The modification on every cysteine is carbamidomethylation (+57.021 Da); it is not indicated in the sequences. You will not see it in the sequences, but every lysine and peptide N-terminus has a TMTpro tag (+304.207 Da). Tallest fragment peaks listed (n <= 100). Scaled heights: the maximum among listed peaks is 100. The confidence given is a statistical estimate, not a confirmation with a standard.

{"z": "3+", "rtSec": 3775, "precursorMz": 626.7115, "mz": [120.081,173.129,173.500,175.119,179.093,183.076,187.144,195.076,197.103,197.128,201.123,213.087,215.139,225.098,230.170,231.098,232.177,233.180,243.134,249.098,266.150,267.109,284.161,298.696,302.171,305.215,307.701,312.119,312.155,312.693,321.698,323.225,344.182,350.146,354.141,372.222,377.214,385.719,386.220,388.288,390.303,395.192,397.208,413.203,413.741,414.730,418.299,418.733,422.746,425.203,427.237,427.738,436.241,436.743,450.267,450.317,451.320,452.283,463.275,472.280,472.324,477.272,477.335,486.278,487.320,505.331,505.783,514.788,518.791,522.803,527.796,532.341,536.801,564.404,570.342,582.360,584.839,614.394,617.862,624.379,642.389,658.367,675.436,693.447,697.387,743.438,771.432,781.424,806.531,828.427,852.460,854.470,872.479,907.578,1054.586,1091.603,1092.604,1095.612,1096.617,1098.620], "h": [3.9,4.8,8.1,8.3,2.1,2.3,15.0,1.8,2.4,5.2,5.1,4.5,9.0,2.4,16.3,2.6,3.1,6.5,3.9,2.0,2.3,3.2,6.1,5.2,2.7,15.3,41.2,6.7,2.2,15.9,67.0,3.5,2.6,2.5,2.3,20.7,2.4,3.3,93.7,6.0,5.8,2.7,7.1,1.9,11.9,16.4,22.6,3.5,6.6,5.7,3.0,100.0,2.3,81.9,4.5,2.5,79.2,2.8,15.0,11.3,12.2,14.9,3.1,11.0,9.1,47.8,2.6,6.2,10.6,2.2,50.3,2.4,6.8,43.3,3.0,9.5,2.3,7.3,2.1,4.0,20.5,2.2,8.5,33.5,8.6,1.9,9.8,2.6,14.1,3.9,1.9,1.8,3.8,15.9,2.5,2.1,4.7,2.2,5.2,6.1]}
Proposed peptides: {"LSHETVTIELK": "99%"}
Chemical formula: C72[13C]14H146N16[15N]4O25
Calculated mass: 1877.1119 Da
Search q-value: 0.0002
From protein: Small nuclear ribonucleoprotein Sm D1 (Snrpd1, A6KNE7)
Organism: Rattus norvegicus
Precursor neutral mass: 1877.113 Da
Order taken from the database: none
Peak annotations:
427.738	b5-H2O++
386.220	b4++
436.743	b5++
451.320	y1+
321.698	b3++
527.796	b7-H2O++
505.331	b2+
564.404	y2+
693.447	y3+
418.299	b1+
642.389	b3+
312.693	b3-H2O++
907.578	y5+
305.215	cleaved tag
187.144	internal-TI-CO
477.272	b6-H2O++
806.531	y4+
486.278	b6++
771.432	b4+
487.320	b2-H2O+
215.139	internal-TI
675.436	y3-H2O+
614.394	a3+
536.801	b7++
284.161	internal-TVT-H2O
390.303	a1+
197.128	internal-TI-H2O
201.123	internal-TV
173.129	internal-TV-CO
213.087	internal-ET-H2O
624.379	b3-H2O+
243.134	internal-IE
872.479	b5+
267.109	internal-HE
477.335	a2+
302.171	internal-TVT
231.098	internal-ET
344.182	internal-TIE
1054.586	b7-H2O+
377.214	b4-H2O++
225.098	internal-SH
197.103	internal-SH-CO
354.141	internal-SHE
249.098	internal-HE-H2O
743.438	a4+
854.470	b5-H2O+

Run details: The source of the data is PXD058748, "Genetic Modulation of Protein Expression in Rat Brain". Taxonomy: Rattus norvegicus. Sample details: material: whole brain. The protease used was trypsin. Data were collected with HCD fragmentation on Orbitrap Fusion.